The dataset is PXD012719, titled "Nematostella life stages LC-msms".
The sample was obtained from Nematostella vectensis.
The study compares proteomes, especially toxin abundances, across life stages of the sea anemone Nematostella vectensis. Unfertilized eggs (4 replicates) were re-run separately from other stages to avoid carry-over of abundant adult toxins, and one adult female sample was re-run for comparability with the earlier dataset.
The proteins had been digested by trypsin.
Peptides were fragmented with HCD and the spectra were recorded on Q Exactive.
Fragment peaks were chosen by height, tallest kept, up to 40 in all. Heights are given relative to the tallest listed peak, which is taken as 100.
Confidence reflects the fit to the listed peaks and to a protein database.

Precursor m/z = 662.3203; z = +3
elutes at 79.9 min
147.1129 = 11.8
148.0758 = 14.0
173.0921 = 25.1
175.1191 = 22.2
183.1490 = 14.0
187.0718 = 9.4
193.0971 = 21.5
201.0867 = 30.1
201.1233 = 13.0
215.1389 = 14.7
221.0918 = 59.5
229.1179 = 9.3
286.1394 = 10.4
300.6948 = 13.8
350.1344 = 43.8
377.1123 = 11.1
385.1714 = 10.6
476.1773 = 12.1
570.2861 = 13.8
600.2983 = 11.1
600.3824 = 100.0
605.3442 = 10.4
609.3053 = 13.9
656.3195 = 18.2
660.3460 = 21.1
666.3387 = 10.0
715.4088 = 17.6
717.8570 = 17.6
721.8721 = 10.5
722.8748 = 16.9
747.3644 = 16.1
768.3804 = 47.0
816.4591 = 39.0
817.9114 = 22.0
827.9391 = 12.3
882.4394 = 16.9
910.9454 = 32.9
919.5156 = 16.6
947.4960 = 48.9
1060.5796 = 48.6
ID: YGEVTDC[+57.0215]VLMTDPVTKR selected as M+1 - 90%
Elemental formula: C84H138N22O29S2
Matched intensity: 70%
Measured neutral mass: 1983.939 Da (M+1 peak)
Stretches of unproven order: C7-V8, P13-K16
Annotated peaks:
| m/z | ion |
|---|---|
| 175.12 | y1 |
| 187.07 | GE internal |
| 193.10 | a2 |
| 201.12 | VT internal |
| 221.09 | b2 |
| 229.12 | EV internal |
| 286.14 | GEV internal |
| 300.69 | y5(2+) |
| 350.13 | b3 |
| 377.11 | TDC[+57.0215] internal |
| 476.18 | VTDC[+57.0215] internal |
| 600.38 | y5 |
| 660.35 | y11(2+) |
| 715.41 | y6 |
| 717.86 | y12(2+) |
| 768.38 | y13(2+) |
| 816.46 | y7 |
| 817.91 | y14(2+) |
| 882.44 | y15(2+) |
| 910.95 | y16(2+) |
| 947.50 | y8 |
| 1060.58 | y9 |